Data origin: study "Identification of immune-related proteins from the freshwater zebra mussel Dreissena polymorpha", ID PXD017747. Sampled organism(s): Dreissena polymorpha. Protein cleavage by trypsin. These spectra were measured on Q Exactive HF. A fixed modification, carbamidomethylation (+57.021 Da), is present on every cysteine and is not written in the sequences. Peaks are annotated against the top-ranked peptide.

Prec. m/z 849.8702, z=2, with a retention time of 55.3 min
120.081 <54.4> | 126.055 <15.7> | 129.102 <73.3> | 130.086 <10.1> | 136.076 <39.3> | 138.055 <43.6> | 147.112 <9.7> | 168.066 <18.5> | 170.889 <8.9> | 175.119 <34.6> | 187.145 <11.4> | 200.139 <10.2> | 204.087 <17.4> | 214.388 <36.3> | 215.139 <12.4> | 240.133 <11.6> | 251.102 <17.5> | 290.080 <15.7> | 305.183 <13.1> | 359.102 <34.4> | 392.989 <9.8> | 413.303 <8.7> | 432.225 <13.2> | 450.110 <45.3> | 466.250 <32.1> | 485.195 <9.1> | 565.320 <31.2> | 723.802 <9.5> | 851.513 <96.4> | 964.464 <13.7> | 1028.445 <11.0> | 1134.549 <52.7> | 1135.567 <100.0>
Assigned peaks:
y1 175.119
y4 466.250
y5 565.320
y9 1028.445
b2 251.102
b4 485.195
imm F 120.081
imm Y 136.076
Peptide call: YSFSWNSM(ox)DVGPHR
How sure: probable, 90%
Other contenders: nothing close
Explained intensity: 25% | Backbone bonds with an ion: 6 of 13 | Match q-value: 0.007 | Protein's organism: Dreissena polymorpha